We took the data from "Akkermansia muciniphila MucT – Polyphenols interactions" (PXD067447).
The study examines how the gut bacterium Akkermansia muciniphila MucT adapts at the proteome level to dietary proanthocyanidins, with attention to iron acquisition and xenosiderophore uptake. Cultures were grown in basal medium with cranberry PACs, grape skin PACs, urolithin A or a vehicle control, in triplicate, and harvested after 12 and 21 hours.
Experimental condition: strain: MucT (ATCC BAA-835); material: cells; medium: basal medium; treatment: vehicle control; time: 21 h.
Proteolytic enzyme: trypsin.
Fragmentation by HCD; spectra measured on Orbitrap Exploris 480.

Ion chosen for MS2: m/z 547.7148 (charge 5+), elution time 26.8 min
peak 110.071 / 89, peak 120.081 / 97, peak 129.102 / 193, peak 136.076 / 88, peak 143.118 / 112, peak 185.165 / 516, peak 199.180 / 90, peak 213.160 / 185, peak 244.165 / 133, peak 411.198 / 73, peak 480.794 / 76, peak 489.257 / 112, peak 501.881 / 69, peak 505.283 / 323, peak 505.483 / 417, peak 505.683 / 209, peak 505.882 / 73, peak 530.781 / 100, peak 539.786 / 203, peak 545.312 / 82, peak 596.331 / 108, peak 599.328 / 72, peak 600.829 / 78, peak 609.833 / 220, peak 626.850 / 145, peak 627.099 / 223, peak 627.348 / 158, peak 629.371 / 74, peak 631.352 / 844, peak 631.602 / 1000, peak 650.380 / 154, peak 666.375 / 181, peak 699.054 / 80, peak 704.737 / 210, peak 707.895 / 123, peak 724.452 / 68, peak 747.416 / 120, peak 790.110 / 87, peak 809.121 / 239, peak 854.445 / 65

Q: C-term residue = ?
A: K = lysine.

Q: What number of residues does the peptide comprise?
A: Residue count: 24.

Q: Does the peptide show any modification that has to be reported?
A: Negative.

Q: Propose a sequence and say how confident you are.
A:
1. LVPGQQPERIATLLEEHVKKHSPK (99%)

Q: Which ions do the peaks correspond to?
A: {"y2": 244.165, "y6": 724.452, "y8^2": 480.794, "y9^2": 545.312, "y10^2": 609.833, "y11^2": 666.375, "y16^3": 629.371, "y18^3": 704.737, "y19^3": 747.416, "y20^3": 790.110, "y21^3": 809.121, "y22^5": 505.283, "b2": 213.160, "y1-H2O": 129.102, "y10-H2O^2": 600.829, "a2": 185.165, "internal-PGQQ": 411.198, "immonium H": 110.071, "y22^5 iso1": 505.483, "y22^5 iso2": 505.683, "y22^5 iso3": 505.882}